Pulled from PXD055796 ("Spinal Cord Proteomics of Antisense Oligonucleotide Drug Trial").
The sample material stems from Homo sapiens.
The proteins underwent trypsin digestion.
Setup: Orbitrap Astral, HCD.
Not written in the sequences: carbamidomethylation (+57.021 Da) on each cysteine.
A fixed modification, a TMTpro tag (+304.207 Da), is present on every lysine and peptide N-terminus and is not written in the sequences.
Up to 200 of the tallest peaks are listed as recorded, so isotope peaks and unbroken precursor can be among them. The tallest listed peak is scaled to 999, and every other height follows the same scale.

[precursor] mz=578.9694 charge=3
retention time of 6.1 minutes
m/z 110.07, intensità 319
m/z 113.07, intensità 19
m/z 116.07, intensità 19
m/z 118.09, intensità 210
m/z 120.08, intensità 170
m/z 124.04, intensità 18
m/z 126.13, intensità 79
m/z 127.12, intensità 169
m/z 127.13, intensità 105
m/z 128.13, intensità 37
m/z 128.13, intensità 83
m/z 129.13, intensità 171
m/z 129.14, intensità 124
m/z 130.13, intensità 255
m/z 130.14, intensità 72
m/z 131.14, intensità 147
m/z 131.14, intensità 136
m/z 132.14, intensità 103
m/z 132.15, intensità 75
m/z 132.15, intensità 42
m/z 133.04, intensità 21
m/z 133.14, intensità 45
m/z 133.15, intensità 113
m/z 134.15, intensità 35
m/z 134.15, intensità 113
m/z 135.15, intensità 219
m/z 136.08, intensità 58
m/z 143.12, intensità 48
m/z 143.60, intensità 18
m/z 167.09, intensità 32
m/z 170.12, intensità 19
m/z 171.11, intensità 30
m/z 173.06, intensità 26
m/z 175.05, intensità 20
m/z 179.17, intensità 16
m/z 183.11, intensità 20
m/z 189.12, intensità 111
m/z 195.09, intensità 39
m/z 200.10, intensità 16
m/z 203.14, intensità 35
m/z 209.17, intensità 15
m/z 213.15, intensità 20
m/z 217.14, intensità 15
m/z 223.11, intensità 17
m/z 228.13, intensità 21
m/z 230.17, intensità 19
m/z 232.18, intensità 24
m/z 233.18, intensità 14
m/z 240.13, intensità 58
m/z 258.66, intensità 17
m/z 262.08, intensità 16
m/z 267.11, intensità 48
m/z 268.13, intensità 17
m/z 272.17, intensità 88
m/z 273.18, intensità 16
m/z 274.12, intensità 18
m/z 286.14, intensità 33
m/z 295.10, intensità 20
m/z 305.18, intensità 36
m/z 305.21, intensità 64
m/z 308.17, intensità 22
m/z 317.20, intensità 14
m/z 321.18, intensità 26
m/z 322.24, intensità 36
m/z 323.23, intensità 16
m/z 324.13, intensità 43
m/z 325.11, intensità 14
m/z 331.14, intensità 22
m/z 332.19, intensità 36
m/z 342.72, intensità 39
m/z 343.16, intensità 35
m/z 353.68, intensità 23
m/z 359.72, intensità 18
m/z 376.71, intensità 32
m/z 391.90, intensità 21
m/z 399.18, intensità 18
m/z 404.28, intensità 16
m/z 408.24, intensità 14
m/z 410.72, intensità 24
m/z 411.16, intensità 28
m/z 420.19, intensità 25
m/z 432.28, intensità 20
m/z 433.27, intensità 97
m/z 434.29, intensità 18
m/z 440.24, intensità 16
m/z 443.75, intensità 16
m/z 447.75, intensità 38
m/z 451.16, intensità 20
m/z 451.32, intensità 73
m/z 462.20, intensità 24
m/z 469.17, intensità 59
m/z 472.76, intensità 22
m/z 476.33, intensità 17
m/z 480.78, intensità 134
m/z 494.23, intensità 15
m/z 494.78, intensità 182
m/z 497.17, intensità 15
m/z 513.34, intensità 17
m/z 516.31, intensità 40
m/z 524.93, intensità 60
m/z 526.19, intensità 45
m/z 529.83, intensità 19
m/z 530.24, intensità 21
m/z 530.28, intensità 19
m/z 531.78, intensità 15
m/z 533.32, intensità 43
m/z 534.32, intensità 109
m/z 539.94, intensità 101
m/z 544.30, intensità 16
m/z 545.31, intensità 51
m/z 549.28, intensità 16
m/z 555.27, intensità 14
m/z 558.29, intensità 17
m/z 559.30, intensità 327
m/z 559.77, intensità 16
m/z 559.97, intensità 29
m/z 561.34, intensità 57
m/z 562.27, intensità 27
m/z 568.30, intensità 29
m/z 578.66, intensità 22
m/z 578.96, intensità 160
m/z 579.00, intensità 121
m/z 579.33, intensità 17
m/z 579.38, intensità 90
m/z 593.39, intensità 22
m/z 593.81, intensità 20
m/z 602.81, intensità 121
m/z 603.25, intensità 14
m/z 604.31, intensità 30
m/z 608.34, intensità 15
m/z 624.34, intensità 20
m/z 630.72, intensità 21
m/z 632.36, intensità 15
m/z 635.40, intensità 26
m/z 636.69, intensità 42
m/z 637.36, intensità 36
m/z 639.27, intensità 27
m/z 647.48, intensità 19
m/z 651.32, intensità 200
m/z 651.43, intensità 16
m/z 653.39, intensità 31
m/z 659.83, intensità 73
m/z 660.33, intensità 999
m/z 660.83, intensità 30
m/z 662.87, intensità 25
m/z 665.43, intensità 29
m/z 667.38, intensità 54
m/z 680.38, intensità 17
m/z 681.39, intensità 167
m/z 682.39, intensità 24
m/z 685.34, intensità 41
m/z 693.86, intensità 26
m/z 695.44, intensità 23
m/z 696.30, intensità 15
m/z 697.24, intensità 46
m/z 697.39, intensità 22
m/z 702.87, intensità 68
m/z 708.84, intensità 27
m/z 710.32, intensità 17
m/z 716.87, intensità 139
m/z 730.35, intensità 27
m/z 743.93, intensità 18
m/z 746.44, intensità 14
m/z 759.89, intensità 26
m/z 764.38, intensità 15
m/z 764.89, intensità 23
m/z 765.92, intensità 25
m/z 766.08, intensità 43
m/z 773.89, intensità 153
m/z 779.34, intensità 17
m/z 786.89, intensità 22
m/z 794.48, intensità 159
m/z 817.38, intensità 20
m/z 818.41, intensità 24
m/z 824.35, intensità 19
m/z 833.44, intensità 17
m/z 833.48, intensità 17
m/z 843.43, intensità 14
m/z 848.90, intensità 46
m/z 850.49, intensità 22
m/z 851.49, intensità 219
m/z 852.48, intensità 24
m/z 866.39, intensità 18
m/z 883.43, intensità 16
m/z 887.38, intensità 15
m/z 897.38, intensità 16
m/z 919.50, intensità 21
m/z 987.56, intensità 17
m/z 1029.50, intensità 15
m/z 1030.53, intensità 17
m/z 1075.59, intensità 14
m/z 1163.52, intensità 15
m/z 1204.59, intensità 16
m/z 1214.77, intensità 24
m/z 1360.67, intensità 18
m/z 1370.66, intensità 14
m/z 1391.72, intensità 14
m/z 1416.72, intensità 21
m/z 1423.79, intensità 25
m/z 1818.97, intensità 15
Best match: QTFIGHESDINAV, very high
Modified residues: only the fixed ones; Elemental formula: C70[13C]7H120N18[15N]2O25; Precursor mass error: -2.6 ppm; Intensity explained: 63%; Backbone bonds with an ion: 12 of 12; Protein: Guanine nucleotide-binding protein G(I)/G(S)/G(T) subunit beta-2 (GNB2, P62879); Protein's organism: Homo sapiens; Precursor neutral mass: 1733.886 Da
Marked peaks:
118.09	y1
189.12	y2
433.27	b1
534.32	b2
681.39	b3
794.48	b4
851.49	b5
494.78	b6(2+)
559.30	b7(2+)
602.81	b8(2+)
660.33	b9(2+)
716.87	b10(2+)
773.89	b11(2+)
171.11	y2-18
286.14	y3-17
866.39	y8-18
516.31	b2-18
833.48	b5-18
593.81	b8-18(2+)
651.32	b9-18(2+)
764.89	b11-18(2+)
653.39	a3
578.96	prec(3+)
167.09	GH-28 internal
195.09	GH internal
228.13	IN internal
267.11	HE internal
308.17	IGH internal
324.13	GHE internal
343.16	DIN internal
411.16	GHES internal
469.17	HESD internal
110.07	imm H
120.08	imm F
305.21	whole tag
126.13	reporter
127.12	reporter
127.13	reporter
128.13	reporter
128.13	reporter
129.13	reporter
129.14	reporter
130.13	reporter
130.14	reporter
131.14	reporter
131.14	reporter
132.14	reporter
132.15	reporter
132.15	reporter
133.14	reporter
133.15	reporter
134.15	reporter
134.15	reporter
135.15	reporter
660.83	b9(2+) iso1
682.39	b3 iso1